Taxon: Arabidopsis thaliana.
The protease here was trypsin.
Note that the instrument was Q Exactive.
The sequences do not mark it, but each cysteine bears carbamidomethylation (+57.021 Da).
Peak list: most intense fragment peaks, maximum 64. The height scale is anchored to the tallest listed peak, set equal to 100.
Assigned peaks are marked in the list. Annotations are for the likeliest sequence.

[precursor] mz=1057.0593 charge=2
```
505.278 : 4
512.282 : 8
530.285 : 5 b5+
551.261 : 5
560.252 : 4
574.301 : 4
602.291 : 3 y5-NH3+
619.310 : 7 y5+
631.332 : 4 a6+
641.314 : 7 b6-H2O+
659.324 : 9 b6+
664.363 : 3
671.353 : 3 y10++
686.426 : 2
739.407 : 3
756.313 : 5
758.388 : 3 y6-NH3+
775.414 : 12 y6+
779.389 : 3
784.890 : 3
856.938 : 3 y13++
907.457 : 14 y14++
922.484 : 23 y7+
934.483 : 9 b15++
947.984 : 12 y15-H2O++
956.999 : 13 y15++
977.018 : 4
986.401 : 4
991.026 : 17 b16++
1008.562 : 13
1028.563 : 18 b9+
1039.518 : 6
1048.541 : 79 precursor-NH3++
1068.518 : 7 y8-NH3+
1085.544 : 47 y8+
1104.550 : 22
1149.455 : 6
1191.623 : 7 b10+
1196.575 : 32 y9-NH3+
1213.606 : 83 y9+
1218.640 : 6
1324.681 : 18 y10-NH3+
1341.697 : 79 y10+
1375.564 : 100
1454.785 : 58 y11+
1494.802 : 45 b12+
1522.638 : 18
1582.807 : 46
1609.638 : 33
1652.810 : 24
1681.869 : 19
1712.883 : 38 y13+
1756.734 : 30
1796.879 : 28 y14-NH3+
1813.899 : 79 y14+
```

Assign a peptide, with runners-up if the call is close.
SLVTEELKQYFRPEFLN
Estimated confidence: near certain, 99%
Not ruled out: nothing close

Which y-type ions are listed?
y5, y6, y7, y8, y9, y10, y11, y13, y14 and y15.